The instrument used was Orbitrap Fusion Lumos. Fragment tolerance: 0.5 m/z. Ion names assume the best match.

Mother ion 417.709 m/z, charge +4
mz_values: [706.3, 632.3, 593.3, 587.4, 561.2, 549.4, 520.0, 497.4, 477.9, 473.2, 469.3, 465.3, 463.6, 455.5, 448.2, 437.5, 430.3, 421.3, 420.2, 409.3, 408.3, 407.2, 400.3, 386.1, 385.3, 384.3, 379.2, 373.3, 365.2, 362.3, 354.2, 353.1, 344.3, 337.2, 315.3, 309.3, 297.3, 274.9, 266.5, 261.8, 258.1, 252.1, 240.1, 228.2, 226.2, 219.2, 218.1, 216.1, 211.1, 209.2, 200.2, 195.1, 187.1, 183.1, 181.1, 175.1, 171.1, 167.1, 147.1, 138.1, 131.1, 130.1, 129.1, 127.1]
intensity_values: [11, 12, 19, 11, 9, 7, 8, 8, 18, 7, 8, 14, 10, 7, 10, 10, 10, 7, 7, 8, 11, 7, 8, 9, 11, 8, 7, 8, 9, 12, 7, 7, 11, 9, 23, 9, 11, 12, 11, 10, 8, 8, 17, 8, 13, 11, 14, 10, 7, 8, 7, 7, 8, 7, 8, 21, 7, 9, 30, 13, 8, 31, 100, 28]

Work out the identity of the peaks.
{"129.1": "y1-H2O", "147.1": "y1", "593.3": "y11^2", "240.1": "b2-H2O", "632.3": "y6", "362.3": "y3", "385.3": "y7^2", "337.2": "b3-H2O", "561.2": "y5", "520.0": "y10^2", "473.2": "y4-NH3"}

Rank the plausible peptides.
EKPQM[+15.9949]PTAHAAQSQK
Reliability: confident

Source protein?
Ubiquitin-associated protein 2 (Ubap2, Q91VX2), residues 15 to 29.

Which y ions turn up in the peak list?
y1, y3, y5, y6, y7, y10 and y11.

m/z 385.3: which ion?
The ion y7^2 accounts for m/z 385.3: the last 7 residues (HAAQSQK), charge 2+.